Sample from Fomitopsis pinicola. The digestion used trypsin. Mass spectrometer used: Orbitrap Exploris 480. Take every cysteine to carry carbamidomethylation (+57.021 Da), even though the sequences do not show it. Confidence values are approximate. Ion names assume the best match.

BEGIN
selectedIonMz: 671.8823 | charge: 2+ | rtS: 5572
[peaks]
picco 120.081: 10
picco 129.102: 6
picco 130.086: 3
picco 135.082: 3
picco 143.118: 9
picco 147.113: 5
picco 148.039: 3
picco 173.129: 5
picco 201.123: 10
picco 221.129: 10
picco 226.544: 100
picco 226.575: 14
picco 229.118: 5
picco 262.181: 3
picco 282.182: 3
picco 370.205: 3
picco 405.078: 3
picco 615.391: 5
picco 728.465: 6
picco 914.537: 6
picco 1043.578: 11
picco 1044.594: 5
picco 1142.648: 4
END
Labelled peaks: y1+ at 147.113, y5+ at 615.391, y6+ at 728.465, y8+ at 914.537, y9+ at 1043.578, y10+ at 1142.648, b2+ at 201.123, y1-H2O+ at 129.102, y1-NH3+ at 130.086, b3-H2O+ at 282.182, a2+ at 173.129
ID: LSVEDALQQVLK (confidence 0.99)
Elemental formula: C59H103N15O20 | Intensity explained: 27% | Measured neutral mass: 1341.750 Da